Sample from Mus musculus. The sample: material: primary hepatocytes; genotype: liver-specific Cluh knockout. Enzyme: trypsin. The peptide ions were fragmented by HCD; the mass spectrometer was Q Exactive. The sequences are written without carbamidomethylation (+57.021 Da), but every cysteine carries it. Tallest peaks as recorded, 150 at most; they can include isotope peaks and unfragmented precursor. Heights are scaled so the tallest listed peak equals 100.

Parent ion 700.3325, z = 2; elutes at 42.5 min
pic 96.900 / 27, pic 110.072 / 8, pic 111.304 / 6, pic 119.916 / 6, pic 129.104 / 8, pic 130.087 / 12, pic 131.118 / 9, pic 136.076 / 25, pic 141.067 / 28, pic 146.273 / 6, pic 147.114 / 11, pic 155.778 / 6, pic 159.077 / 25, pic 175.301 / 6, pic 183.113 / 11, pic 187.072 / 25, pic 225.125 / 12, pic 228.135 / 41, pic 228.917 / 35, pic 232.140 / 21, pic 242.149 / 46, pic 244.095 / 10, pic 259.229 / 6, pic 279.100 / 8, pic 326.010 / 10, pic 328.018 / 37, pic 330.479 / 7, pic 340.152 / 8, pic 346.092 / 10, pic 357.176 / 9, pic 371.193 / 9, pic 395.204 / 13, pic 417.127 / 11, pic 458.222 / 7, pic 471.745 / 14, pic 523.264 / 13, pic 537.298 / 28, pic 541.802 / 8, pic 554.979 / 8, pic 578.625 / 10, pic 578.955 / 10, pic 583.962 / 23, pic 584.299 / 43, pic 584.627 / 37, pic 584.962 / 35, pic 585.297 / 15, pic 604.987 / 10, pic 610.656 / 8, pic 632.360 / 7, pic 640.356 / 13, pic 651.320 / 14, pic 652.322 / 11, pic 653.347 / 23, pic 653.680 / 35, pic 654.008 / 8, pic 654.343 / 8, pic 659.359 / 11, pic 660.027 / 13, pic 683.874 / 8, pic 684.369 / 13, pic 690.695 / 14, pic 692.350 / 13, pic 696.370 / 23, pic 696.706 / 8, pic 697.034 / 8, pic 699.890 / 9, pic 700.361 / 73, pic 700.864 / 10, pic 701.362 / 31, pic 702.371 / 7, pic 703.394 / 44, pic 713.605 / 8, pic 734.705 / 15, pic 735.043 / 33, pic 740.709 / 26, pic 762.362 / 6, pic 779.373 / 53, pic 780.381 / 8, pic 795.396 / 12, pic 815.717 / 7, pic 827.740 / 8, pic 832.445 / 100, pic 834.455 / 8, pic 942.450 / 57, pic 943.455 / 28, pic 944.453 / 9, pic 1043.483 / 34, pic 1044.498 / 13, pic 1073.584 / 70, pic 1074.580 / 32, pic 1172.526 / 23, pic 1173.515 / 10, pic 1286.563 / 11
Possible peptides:
* INQ[Deamidated]TYQQQYGR: 99%
Modified residues: deamidation on Q3; Formula: C60H90N18O21; Monoisotopic mass: 1398.6528 Da; Mass error: -1.7 ppm; Share of listed intensity explained: 22%; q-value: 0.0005; From protein: Annexin A4 (Anxa4, P97429); Protein positions: 124-134; Protein's organism: Mus musculus; Precursor neutral mass: 1398.650 Da; Order taken from the database: G10-R11
Fragment annotation: 232.140 y2 | 395.204 y3 | 523.264 y4 | 651.320 y5 | 779.373 y6 | 942.450 y7 | 1043.483 y8 | 1172.526 y9 | 1286.563 y10 | 228.135 b2 | 357.176 b3 | 458.222 b4 | 762.362 y6-17 | 340.152 b3-17 | 136.076 imm. Y | 652.322 y5 13C | 780.381 y6 13C | 943.455 y7 13C | 944.453 y7 13C2